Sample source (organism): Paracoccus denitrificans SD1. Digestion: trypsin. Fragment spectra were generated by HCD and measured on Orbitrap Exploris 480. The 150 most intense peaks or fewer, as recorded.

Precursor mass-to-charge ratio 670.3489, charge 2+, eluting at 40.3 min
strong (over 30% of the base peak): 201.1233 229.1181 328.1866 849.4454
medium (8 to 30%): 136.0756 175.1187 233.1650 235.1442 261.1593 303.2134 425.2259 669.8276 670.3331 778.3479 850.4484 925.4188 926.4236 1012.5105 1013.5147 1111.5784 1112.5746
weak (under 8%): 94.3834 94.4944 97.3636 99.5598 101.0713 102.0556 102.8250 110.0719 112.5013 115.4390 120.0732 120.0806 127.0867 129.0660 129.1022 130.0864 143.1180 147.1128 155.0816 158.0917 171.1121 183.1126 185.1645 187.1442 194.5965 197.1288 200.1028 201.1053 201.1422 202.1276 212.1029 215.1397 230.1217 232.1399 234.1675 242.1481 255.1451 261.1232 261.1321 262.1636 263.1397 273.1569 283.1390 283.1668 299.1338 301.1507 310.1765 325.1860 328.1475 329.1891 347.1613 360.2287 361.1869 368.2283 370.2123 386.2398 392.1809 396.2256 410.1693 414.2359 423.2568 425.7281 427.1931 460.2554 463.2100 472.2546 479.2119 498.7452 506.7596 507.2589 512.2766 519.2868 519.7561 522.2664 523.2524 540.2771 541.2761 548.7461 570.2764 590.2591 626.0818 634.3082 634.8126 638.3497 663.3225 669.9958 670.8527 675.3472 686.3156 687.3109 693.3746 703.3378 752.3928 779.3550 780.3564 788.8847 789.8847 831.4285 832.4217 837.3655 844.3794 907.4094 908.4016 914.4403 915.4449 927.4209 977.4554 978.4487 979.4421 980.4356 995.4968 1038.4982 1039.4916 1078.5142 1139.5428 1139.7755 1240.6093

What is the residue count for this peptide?
Peptide length = 11 residues.

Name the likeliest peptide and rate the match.
VEVYPNSQLYK 0.99

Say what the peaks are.
* 101.0713 = immonium Q
* 102.0556 = immonium E
* 129.1022 = y1-H2O
* 130.0864 = y1-NH3
* 136.0756 = immonium Y
* 147.1128 = y1
* 201.1233 = a2
* 202.1276 = a2 13C
* 212.1029 = internal-PN
* 229.1181 = b2
* 230.1217 = b2 13C
* 235.1442 = internal-VY-CO
* 242.1481 = internal-QL
* 261.1232 = internal-YP
* 263.1397 = internal-VY
* 299.1338 = internal-PNS
* 310.1765 = y2
* 328.1866 = b3
* 329.1891 = b3 13C
* 392.1809 = internal-EVY
* 423.2568 = y3
* 425.2259 = y7++
* 425.7281 = y7++ 13C
* 427.1931 = internal-PNSQ
* 506.7596 = y8++
* 507.2589 = y8++ 13C
* 540.2771 = internal-PNSQL
* 541.2761 = internal-PNSQL 13C
* 638.3497 = y5
* 703.3378 = internal-PNSQLY
* 752.3928 = y6
* 831.4285 = y7-H2O
* 832.4217 = y7-NH3
* 849.4454 = y7
* 850.4484 = y7 13C
* 1012.5105 = y8
* 1013.5147 = y8 13C
* 1111.5784 = y9
* 1112.5746 = y9 13C
* 1240.6093 = y10

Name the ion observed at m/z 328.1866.
m/z 328.1866, ion b3, the first 3 residues (VEV), charge 1+.

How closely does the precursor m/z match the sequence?
Error +1.0 ppm vs. calculated m/z 670.3483.

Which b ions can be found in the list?
b2 and b3.

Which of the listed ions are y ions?
y1, y2, y3, y5, y6, y7, y8, y9 and y10.